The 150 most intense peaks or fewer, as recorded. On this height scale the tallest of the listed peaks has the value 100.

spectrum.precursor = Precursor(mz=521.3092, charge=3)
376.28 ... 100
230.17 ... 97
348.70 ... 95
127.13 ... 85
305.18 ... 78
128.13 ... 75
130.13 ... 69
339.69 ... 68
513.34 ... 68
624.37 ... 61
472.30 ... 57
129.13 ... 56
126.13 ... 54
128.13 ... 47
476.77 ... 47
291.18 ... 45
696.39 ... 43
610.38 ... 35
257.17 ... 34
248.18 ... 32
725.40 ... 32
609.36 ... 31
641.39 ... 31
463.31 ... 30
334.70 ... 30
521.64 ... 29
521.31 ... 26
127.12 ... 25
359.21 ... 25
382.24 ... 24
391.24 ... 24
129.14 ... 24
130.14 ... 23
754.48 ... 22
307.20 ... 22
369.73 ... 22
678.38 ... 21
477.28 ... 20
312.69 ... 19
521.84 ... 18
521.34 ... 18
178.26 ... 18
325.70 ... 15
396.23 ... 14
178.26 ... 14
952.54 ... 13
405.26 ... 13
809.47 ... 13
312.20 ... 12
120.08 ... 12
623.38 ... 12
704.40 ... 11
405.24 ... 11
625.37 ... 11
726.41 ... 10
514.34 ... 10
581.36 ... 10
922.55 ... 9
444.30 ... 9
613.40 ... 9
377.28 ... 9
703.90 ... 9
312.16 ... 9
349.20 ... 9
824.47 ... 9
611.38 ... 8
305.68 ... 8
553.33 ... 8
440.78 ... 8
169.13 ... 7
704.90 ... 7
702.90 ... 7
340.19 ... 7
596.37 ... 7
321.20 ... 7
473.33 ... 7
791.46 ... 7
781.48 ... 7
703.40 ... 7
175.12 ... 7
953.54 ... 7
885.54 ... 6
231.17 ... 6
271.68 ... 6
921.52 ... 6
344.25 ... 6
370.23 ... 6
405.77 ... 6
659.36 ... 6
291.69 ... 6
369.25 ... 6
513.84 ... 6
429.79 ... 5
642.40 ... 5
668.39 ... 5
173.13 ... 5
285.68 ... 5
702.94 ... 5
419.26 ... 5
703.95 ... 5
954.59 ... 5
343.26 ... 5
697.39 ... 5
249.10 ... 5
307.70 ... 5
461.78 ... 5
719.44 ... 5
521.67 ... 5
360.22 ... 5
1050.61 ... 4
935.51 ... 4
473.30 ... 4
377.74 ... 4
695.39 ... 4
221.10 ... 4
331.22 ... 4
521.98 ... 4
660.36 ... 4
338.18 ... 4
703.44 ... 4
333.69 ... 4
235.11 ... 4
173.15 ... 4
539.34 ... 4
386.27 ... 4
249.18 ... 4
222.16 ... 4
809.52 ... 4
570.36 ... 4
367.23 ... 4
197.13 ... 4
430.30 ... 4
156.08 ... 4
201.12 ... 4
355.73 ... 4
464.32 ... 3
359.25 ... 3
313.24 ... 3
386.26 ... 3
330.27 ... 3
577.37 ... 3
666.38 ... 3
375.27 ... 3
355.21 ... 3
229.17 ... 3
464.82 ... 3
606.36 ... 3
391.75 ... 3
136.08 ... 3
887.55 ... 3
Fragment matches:
y1+ +K(+229.16) 376.28
y2+ +S 463.31
y3+ +F 610.38
y4+ +D 725.40
y5+ +V 824.47
y6+ +P 921.52
b1+ +(+229.16)-R 386.27
b3+ +PS 570.36
b3++ 285.68
b4+ +A 641.39
b4++ 321.20
b5++ +P 369.73
b6++ +V 419.26
b7+ +D 952.54
b7++ 476.77
y1-NH3+ 359.25
b3-NH3+ 553.33
b4-H2O+ 623.38
b4-NH3+ 624.37
b4-H2O++ 312.20
b4-NH3++ 312.69
b7-NH3+ 935.51
a4+ 613.40
prec+++ 521.31
internal PVD 312.16
imm. F 120.08
intact tag 230.17
reporter 126.13
reporter 127.12
reporter 127.13
reporter 128.13
reporter 128.13
reporter 129.13
reporter 129.14
reporter 130.13
reporter 130.14
intact tag isotope 231.17
b5++ isotope 370.23
y1+ isotope 377.28
b7++ isotope 477.28
prec+++ isotope 521.64
prec+++ 2nd isotope 521.98
y3+ isotope 611.38
b4-NH3+ isotope 625.37
b4+ isotope 642.40
y4+ isotope 726.41
b7+ isotope 953.54
Leading candidate: (+229.16)-RPSAPVDFSK(+229.16)
Certainty: 99%
Mods: a TMT 6/10/11-plex tag on the N-terminus and a TMT 6/10/11-plex tag on K10
Formula: C65[13C]8H118N16[15N]2O19
Calculated monoisotopic mass: 1560.9030 Da
Error: +1.8 ppm
Share of listed intensity explained: 49%
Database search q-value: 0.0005
Protein match: LRP chaperone MESD (Mesd, G3I9P1)
Residues: 78-87
Species: Cricetulus griseus
Measured neutral mass: 1560.906 Da
Order not fixed by the main ion series: P2-S3

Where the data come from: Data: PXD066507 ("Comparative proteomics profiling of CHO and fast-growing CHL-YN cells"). The sample originates from Cricetulus griseus. Proteolysis: trypsin. Mass spectrometer Orbitrap Fusion Lumos, fragmentation HCD.